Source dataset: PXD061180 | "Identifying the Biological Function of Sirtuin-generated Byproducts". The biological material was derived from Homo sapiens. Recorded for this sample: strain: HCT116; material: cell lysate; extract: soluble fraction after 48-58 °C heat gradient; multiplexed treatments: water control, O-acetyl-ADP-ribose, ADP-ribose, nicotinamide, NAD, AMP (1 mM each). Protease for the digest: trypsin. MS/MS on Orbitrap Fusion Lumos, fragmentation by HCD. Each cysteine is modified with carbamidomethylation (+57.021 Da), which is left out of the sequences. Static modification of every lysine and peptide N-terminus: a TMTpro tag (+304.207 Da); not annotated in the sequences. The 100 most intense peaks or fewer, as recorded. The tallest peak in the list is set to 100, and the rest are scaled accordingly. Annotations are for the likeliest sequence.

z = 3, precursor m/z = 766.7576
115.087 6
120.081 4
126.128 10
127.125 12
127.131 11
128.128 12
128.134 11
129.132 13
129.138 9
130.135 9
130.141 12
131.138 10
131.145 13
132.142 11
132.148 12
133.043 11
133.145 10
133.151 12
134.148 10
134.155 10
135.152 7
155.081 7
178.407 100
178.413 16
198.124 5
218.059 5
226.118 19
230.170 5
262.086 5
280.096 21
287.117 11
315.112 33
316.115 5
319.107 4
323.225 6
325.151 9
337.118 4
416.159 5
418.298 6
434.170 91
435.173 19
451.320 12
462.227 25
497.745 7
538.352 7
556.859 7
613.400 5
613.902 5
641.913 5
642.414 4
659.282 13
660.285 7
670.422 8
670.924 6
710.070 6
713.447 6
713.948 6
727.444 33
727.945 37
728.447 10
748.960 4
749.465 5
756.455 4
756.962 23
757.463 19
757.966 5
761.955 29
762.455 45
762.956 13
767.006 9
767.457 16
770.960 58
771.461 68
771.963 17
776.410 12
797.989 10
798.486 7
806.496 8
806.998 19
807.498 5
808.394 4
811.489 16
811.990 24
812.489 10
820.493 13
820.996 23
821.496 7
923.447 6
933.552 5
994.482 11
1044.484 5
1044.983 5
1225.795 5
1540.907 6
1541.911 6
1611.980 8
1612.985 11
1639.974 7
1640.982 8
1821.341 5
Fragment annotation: 280.096 y2 | 337.118 y3 | 434.170 y4 | 659.282 y6 | 418.298 b1 | 556.859 b7^2 | 1225.795 b8 | 613.400 b8^2 | 641.913 b9^2 | 670.422 b10^2 | 727.444 b11^2 | 1540.907 b12 | 770.960 b12^2 | 1639.974 b13 | 820.493 b13^2 | 262.086 y2-18 | 319.107 y3-18 | 416.159 y4-18 | 761.955 b12-18^2 | 811.489 b13-18^2 | 1611.980 a13 | 315.112 PGC internal | 133.043 Imm-C(cam) | 126.128 reporter | 127.125 reporter | 127.131 reporter | 128.128 reporter | 128.134 reporter | 129.132 reporter | 129.138 reporter | 130.135 reporter | 130.141 reporter | 131.138 reporter | 131.145 reporter | 132.142 reporter | 132.148 reporter | 133.145 reporter | 133.151 reporter | 134.148 reporter | 134.155 reporter | 135.152 reporter | 316.115 PGC internal iso1 | 435.173 y4 iso1 | 613.902 b8^2 iso1 | 642.414 b9^2 iso1 | 660.285 y6 iso1 | 670.924 b10^2 iso1 | 727.945 b11^2 iso1 | 728.447 b11^2 iso2 | 762.455 b12-18^2 iso1 | 762.956 b12-18^2 iso2 | 771.461 b12^2 iso1 | 771.963 b12^2 iso2 | 811.990 b13-18^2 iso1 | 812.489 b13-18^2 iso2 | 820.996 b13^2 iso1 | 821.496 b13^2 iso2 | 1541.911 b12 iso1 | 1612.985 a13 iso1 | 1640.982 b13 iso1
Sequence: LRPLLSQLGGNSVPQPGCT (prob. 0.99)
Modifications: only the fixed ones
Elemental formula: C93[13C]7H169N27[15N]2O30S
Calculated monoisotopic mass: 2297.2486 Da
Bonds covered: 11 of 18
Protein: Rho guanine nucleotide exchange factor 1 (ARHGEF1, Q92888)
Protein positions: 894-912
Organism: Homo sapiens